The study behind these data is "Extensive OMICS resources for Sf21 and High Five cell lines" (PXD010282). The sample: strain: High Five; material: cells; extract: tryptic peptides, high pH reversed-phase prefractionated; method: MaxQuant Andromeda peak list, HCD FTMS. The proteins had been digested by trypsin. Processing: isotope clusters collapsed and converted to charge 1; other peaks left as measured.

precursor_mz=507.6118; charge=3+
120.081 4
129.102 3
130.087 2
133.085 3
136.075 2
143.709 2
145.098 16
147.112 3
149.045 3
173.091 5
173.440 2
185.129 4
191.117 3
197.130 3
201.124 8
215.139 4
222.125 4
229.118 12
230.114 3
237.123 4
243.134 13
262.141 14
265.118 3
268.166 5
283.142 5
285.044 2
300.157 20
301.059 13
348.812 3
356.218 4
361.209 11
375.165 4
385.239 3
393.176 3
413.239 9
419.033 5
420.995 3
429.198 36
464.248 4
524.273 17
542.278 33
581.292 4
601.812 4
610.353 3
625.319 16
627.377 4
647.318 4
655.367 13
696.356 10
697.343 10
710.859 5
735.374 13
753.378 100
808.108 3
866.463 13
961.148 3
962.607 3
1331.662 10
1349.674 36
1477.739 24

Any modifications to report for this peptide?
No, none to report.

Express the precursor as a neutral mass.
First m/z − 1.00728, then × 3: 1519.814 Da.

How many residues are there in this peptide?
14 residues long.

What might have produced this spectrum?
- IDALELLGATYVDK (firm, 99%)

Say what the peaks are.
{"129.102": "y1-H2O", "130.087": "y1-NH3", "136.075": "Imm-Y", "145.098": "int AT-CO", "147.112": "y1", "173.091": "int AT", "185.129": "int AL", "201.124": "a2", "215.139": "int LE-CO", "229.118": "b2", "230.114": "int GAT", "237.123": "int TY-CO", "243.134": "int LE", "262.141": "y2", "265.118": "int TY", "300.157": "b3", "356.218": "int LEL", "361.209": "y3", "393.176": "int GATY", "413.239": "b4", "429.198": "int DALE", "524.273": "y4", "542.278": "b5", "625.319": "y5", "655.367": "b6", "696.356": "y6", "735.374": "y7-H2O", "753.378": "y7", "866.463": "y8"}